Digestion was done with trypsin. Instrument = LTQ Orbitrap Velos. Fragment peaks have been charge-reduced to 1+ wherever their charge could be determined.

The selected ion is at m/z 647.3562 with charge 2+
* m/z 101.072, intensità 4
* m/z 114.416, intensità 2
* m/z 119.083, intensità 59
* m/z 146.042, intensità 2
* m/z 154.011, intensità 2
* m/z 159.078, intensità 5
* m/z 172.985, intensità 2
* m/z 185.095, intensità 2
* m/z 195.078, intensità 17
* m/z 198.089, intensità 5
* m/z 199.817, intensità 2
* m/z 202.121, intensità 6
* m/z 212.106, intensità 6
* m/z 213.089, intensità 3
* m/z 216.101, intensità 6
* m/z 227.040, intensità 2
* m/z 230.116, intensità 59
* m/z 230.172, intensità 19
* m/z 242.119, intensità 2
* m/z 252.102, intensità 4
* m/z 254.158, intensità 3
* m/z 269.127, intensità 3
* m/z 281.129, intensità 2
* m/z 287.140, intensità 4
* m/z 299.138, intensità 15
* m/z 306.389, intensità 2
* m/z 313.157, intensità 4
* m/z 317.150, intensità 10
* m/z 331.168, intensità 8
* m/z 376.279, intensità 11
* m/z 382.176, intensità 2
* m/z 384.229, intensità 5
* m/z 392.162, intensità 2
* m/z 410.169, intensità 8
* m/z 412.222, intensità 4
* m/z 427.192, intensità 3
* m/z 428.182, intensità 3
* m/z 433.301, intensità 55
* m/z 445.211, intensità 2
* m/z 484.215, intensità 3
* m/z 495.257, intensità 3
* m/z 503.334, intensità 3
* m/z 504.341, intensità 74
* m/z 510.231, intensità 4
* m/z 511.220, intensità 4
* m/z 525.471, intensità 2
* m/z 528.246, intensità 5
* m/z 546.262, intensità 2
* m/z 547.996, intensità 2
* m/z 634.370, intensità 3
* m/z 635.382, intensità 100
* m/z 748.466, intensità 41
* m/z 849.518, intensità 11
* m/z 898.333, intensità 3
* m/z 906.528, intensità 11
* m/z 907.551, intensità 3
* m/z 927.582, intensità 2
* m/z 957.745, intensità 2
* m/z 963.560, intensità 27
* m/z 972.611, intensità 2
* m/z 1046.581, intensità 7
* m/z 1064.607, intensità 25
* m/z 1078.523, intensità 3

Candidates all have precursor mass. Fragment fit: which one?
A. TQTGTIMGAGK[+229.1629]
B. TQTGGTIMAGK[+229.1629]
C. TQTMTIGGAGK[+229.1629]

Best fit: B
The counts of b and y ions that match are 8 for A, 13 for B and 7 for C.

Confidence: very strong
Peaks accounted for:
376.279,y1
433.301,y2
504.341,y3
635.382,y4
748.466,y5
849.518,y6
906.528,y7
963.560,y8
1064.607,y9
230.116,b2
331.168,b3
445.211,b5
546.262,b6
212.106,b2-H2O
213.089,b2-NH3
313.157,b3-H2O
428.182,b5-NH3
528.246,b6-H2O
202.121,a2
159.078,internal TG
198.089,internal TGG-H2O
216.101,internal TGG
269.127,internal QTG-H2O
287.140,internal QTG
317.150,internal TGGT
101.072,imm. Q
230.172,tag ion